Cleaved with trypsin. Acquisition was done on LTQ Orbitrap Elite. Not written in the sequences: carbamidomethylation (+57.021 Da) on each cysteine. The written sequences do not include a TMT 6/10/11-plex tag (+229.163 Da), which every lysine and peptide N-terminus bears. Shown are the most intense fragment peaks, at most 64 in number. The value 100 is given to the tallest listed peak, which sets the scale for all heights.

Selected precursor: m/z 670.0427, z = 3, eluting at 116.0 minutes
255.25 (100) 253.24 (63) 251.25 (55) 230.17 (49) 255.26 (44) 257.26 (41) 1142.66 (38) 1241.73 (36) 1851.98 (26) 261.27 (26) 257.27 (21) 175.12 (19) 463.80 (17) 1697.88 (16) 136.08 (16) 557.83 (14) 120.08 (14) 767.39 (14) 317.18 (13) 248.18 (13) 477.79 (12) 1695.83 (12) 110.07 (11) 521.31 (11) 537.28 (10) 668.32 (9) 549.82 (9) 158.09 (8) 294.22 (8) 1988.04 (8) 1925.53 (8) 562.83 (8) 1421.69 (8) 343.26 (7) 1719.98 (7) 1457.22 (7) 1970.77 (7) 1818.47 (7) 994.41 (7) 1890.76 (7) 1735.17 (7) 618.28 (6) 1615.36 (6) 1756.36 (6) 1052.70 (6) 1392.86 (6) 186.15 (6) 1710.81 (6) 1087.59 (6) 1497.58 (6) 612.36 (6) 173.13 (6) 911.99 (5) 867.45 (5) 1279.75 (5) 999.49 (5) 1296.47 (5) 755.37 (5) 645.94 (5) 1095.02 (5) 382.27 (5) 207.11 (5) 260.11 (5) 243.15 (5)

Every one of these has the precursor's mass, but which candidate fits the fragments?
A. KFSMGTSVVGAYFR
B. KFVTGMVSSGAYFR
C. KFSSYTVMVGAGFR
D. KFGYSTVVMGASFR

Result: D, KFGYSTVVMGASFR. Matches among the b and y ions: 3 for A, 3 for B, 3 for C and 10 for D.

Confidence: confident, 99%
Fragment ions: 120.08 = imm F; 136.08 = imm Y; 158.09 = y1-NH3; 175.12 = y1; 230.17 = tag ion; 260.11 = internal MGA; 294.22 = b1^2; 477.79 = b4^2; 521.31 = b5^2; 537.28 = y5; 562.83 = b6-H2O^2; 612.36 = b7-H2O^2; 668.32 = y6; 767.39 = y7; 1142.66 = b6; 1241.73 = b7; 1421.69 = y13